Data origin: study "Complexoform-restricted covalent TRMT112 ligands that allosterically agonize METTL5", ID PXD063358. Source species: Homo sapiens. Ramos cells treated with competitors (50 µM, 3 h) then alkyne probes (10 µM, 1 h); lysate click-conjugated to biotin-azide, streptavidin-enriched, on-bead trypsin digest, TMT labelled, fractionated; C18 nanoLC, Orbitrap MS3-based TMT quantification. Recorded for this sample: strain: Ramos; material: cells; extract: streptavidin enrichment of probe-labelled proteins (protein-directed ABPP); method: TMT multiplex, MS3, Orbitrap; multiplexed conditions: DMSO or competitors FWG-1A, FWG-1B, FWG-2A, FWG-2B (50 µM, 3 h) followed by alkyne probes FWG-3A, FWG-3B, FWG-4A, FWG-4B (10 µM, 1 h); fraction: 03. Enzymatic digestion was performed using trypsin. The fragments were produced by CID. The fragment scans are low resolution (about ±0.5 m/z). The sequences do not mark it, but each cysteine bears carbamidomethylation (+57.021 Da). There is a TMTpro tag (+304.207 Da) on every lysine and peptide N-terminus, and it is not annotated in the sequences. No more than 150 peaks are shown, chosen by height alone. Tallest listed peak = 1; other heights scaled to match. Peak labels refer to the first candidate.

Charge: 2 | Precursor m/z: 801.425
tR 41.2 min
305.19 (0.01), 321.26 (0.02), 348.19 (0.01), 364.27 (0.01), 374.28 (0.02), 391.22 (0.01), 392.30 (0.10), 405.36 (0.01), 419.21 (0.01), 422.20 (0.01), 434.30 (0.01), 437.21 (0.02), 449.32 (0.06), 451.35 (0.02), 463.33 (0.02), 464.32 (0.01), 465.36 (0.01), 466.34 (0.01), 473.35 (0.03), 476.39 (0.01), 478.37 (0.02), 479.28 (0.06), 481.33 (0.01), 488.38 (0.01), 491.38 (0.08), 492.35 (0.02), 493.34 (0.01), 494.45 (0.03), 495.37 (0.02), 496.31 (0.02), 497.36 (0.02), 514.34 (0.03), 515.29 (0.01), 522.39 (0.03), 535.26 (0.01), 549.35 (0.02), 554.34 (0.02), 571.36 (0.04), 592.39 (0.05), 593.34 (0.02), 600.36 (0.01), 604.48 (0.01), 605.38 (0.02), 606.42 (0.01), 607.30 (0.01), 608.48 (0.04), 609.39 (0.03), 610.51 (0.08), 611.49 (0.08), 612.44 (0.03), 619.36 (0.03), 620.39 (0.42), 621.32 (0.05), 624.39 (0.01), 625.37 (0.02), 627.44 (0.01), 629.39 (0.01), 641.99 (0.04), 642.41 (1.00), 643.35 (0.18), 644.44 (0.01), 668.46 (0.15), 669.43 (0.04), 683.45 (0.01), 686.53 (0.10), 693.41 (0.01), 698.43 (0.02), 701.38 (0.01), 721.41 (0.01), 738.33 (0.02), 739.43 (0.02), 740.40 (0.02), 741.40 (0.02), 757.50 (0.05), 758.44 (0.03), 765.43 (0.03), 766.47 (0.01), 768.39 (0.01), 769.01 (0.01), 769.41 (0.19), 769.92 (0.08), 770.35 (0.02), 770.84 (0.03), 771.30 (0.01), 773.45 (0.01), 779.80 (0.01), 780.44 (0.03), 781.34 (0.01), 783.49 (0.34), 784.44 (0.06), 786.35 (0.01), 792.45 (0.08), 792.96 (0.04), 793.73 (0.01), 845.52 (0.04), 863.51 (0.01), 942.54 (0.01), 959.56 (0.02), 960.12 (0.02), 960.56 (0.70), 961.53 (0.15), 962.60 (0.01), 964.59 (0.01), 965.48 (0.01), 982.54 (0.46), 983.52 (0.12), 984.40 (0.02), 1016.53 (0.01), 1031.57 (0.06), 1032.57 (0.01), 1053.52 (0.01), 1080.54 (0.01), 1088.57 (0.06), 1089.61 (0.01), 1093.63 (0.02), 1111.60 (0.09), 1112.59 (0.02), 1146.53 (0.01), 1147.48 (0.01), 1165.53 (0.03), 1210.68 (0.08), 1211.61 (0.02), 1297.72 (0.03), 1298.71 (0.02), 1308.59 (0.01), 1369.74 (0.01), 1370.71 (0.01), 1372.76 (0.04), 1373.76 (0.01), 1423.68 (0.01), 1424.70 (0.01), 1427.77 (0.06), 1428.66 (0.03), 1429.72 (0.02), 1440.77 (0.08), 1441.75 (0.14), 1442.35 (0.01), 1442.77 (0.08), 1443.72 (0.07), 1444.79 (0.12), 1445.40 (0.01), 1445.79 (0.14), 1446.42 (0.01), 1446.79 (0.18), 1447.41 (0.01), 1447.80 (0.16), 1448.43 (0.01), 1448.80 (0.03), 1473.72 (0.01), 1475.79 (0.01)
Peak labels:
  514.34 y4+
  571.36 y5+
  642.41 y6+
  757.50 y7+
  982.54 y9+
  1111.60 y10+
  1210.68 y11+
  392.30 b1+
  491.38 b2+
  620.39 b3+
  845.52 b5+
  960.56 b6+
  1031.57 b7+
  1088.57 b8+
  1298.71 b10+
  1427.77 b11+
  554.34 y5-NH3+
  625.37 y6-NH3+
  473.35 b2-H2O+
  463.33 a2+
  592.39 a3+
  792.45 precursor-H2O++
  492.35 b2+ iso1
  515.29 y4+ iso1
  621.32 b3+ iso1
  643.35 y6+ iso1
  758.44 y7+ iso1
  961.53 b6+ iso1
  983.52 y9+ iso1
  1032.57 b7+ iso1
  1089.61 b8+ iso1
  1112.59 y10+ iso1
  1211.61 y11+ iso1
  1428.66 b11+ iso1
Match: SVEPQDAGPLER
Assignment confidence: 99%
Mods: only the fixed ones | Share of listed intensity explained: 53% | Bond coverage: 9 of 11 | Protein match: Opioid growth factor receptor (OGFR, Q9NZT2) | Residues: 349-360